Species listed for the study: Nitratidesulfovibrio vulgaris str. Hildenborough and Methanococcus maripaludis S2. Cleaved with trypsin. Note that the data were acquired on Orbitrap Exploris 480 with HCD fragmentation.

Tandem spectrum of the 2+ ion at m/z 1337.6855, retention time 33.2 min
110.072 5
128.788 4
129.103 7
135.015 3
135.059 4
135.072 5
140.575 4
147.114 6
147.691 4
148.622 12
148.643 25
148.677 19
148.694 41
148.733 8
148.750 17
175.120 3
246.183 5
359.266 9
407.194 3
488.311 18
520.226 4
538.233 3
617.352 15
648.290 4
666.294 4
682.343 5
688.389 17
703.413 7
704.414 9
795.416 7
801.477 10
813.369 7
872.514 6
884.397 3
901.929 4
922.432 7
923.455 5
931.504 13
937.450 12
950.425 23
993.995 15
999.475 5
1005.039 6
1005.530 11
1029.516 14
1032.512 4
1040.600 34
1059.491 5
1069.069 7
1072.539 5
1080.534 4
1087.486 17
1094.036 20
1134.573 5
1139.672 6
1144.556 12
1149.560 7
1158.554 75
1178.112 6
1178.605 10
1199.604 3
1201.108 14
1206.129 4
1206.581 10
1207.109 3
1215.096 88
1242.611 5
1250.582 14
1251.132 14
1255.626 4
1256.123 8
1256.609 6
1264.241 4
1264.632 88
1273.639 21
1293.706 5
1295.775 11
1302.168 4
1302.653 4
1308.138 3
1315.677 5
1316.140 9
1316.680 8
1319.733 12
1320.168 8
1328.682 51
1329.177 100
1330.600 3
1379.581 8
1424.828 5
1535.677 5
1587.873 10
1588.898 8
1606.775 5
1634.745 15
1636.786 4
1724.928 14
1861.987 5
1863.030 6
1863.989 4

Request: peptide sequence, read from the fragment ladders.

The precursor's neutral mass is 2673.356 Da, given m/z 1337.6855 and charge 2+.

Series: y; read from: C-terminus; start: water plus a proton (19.018):
y1 147.114: +128.096 = K
y2 246.183: +99.069 = V
y3 359.266: +113.083 = L/I
y4 488.311: +129.045 = E
y5 617.352: +129.041 = E
y6 688.389: +71.037 = A
y7 801.477: +113.088 = L/I
y8 872.514: +71.037 = A
y10 1040.600: +168.086 = possibly A + P (order not shown)
y11 1139.672: +99.072 = V
y12 1295.775: +156.103 = R
y13 1424.828: +129.053 = E
y14 1587.873: +163.045 = Y
y15 1724.928: +137.055 = H
y16 1861.987: +137.059 = H
From: last y ion; to: whole peptide (MH+); difference: 812.38 = residues left unassigned

Stepping through the b ions from the N-terminus, beginning from a proton (1.007):
b ion 407.194: +406.187 = residues left unassigned
b ion 538.233: +131.039 = M
b ion 666.294: +128.061 = Q
b ion 813.369: +147.075 = F
b ion 950.425: +137.056 = H
b ion 1087.486: +137.061 = H
b ion 1379.581: +292.095 = possibly E + Y (order not shown)
b ion 1535.677: +156.096 = R
b ion 1634.745: +99.068 = V

Partial sequence: (406.187 Da)MQFHHYERV(168.086 Da)ALAEELVK. Mass does not tell L from I, so L stands for either.

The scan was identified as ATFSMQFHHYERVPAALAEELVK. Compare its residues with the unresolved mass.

406.187: ATFS, 406.185 by calculation
168.086: PA, 168.090 by calculation
The whole peptide comes to 2673.337 Da, against 2673.356 measured.

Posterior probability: 99%
Ions assigned:
110.07 imm(H)
129.10 y_1-H2O
147.11 y_1
246.18 y_2
359.27 y_3
407.19 b_4
488.31 y_4
520.23 b_5-H2O
538.23 b_5
617.35 y_5
648.29 b_6-H2O
666.29 b_6
688.39 y_6
801.48 y_7
813.37 b_7
872.51 y_8
901.93 b_15²⁺
922.43 a_8
931.50 y_16²⁺
937.45 b_16²⁺
950.43 b_8
994.00 b_17²⁺
1005.04 y_17²⁺
1029.52 b_18²⁺
1040.60 y_10
1059.49 a_9
1069.07 y_18²⁺
1087.49 b_9
1094.04 b_19²⁺
1134.57 y_19²⁺
1139.67 y_11
1149.56 b_20-H2O²⁺
1158.55 b_20²⁺
1178.11 y_20²⁺
1178.61 y_20²⁺+i
1206.58 b_21-NH3²⁺
1215.10 b_21²⁺
1255.63 b_22-H2O²⁺
1256.12 b_22-NH3²⁺
1264.63 b_22²⁺
1295.78 y_12
1302.17 y_22²⁺
1328.68 p-H2O²⁺
1329.18 p-NH3²⁺
1379.58 b_11
1424.83 y_13
1535.68 b_12
1587.87 y_14
1606.78 a_13
1634.75 b_13
1724.93 y_15
1861.99 y_16